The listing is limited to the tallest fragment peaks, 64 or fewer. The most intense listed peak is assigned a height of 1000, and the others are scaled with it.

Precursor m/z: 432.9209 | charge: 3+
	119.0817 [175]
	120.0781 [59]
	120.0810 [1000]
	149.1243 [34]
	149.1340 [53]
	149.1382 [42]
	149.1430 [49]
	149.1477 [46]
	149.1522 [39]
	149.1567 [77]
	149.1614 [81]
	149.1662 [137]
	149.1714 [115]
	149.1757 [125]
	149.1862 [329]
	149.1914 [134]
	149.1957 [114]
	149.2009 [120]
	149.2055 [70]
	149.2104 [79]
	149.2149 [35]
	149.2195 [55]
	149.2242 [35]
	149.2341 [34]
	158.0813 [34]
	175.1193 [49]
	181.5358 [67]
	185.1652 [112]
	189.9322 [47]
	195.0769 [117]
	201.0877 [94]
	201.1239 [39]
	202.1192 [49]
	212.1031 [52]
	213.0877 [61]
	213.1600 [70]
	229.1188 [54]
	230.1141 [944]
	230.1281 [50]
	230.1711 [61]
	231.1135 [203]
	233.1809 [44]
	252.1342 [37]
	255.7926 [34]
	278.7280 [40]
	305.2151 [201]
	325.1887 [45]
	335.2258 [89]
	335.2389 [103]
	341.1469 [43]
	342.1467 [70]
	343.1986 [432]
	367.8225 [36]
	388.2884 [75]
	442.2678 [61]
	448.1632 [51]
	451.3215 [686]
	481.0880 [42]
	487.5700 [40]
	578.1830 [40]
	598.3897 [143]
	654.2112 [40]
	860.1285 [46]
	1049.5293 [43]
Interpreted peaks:
m/z 451.32: y1
m/z 598.39: y2
m/z 230.11: b2
m/z 343.20: b3
m/z 442.27: b4
m/z 212.10: b2-H2O
m/z 213.09: b2-NH3
m/z 325.19: b3-H2O
m/z 202.12: a2
m/z 185.17: internal-LV-CO
m/z 201.12: internal-VE-CO
m/z 213.16: internal-LV
m/z 229.12: internal-VE
m/z 120.08: imm. F
m/z 305.22: intact tag
Proposed sequence: TQLVEQFK[TMTpro]
How sure: confident, 99%
Also possible: n/a
PTMs: a TMTpro tag on K8
Calculated mass: 1295.7410 Da
Mass error: -0.1 ppm
Explained intensity: 52%
Cleavages seen: 5 of 7
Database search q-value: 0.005
Source protein: SLIT-ROBO Rho GTPase-activating protein 3 (Srgap3, Q812A2)
Residues: 26-33
Taxon: Mus musculus

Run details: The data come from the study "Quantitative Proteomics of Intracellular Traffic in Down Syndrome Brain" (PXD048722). The sample comes from Mus musculus. Conditions of this sample: strain: Ts65Dn x B6C3F1 offspring; material: cerebral cortex synaptic fraction; extract: Triton-insoluble synaptic fraction. Enzyme used for proteolysis: trypsin. Measured on Orbitrap Fusion.